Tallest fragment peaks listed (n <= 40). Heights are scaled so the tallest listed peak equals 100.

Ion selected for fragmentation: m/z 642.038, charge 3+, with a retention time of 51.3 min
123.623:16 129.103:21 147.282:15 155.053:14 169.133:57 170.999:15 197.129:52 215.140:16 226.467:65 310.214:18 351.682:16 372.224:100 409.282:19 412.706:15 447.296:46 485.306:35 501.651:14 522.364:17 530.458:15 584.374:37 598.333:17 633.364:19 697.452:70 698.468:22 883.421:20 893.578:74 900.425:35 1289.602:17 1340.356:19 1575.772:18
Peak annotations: y1-H2O = 129.103, PV-CO internal = 169.133, PV internal = 197.129, a2 = 215.140, IPV internal = 310.214, y4 = 372.224, PVLV internal = 409.282, y9(2+) = 447.296, y5 = 485.306, PVLVL internal = 522.364, y6 = 584.374, y7 = 697.452, y9 = 893.578, b9-H2O = 900.425
Best hit: IETLGTSSEIPVLVLPAGK (confidence 90%)
Modified residues: none
Elemental formula: C87H150N20O28
Theoretical neutral mass: 1923.0928 Da
Bond coverage: 5 of 18
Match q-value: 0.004
Precursor neutral mass: 1923.092 Da
Order not shown by the fragments: I1-I10, P11-V12, P16-K19

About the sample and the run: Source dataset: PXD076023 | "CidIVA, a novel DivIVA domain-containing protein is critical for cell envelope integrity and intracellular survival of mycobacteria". Protein digestion was performed with trypsin. Setup: orbitrap, HCD.